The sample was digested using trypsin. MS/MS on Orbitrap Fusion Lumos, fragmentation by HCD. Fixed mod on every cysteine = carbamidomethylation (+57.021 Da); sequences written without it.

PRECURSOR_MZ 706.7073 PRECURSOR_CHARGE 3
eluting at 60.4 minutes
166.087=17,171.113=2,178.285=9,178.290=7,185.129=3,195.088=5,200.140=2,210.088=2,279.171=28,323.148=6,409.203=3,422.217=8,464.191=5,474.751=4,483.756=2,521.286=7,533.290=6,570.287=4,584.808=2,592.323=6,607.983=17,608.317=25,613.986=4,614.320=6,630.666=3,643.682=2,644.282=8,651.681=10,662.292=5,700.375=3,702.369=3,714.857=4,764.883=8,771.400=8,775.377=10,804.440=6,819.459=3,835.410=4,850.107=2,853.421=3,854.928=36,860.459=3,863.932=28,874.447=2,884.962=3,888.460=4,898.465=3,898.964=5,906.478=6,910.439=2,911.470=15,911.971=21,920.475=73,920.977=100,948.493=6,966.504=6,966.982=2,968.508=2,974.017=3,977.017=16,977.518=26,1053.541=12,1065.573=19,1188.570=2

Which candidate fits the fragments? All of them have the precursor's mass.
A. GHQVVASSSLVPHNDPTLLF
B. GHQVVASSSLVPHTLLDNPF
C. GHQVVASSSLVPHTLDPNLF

Choice A (GHQVVASSSLVPHNDPTLLF).

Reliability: confident, 99%
Assignments:
mz,ion
166.09,y_1
171.11,internal VA
195.09,b_2
279.17,y_2
323.15,b_3
422.22,b_4
464.19,internal PHND
474.75,b_10-H2O^2
483.76,b_10^2
521.29,b_5
533.29,b_11^2
592.32,b_6
662.29,internal PHNDPT
764.88,b_15^2
835.41,b_9-H2O
853.42,b_9
854.93,b_17-H2O^2
863.93,b_17^2
911.47,b_18-H2O^2
911.97,b_18-H2O^2+i
920.48,b_18^2
920.98,b_18^2+i
948.49,b_10-H2O
966.50,b_10
968.51,b_19-NH3^2
977.02,b_19^2
977.52,b_19^2+i
1053.54,y_9
1065.57,b_11